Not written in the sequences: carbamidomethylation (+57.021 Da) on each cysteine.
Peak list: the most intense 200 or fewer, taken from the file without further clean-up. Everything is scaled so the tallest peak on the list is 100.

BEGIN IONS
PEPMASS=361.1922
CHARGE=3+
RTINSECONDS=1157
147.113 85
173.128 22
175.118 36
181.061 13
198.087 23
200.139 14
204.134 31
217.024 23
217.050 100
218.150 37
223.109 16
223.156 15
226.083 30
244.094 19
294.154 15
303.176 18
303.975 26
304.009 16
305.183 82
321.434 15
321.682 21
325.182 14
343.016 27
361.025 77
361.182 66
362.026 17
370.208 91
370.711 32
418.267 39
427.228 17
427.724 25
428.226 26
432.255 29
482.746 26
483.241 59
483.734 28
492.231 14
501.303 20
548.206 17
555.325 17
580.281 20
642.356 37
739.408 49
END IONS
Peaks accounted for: y1 +K = 147.113; y2 +A = 218.150; y3 +S = 305.183; y4 +I = 418.267; y5 +H = 555.325; y6 +S = 642.356; y6++ = 321.682; y7 +P = 739.408; y7++ = 370.208; y8++ +D = 427.724; y9-H2O++ = 482.746; y9-NH3++ = 483.241; a2 = 200.139; internal QD = 244.094; y7++ isotope = 370.711; y8++ isotope = 428.226
Best match: VQDPSHISAK, probability 99%
Theoretical neutral mass: 1080.5564 Da
Intensity explained: 47%
Backbone bonds with an ion: 8 of 9
From protein: Partitioning defective 3 homolog (PARD3, A0A3Q1M590)
Location: 1314-1323
Residues whose order the peaks leave open: V1-Q2

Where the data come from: This sample is of Bos taurus origin. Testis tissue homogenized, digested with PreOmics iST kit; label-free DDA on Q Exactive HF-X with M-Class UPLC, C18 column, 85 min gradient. Sample details: material: testes parenchyma. enzyme=trypsin. Peptide fragmentation: HCD.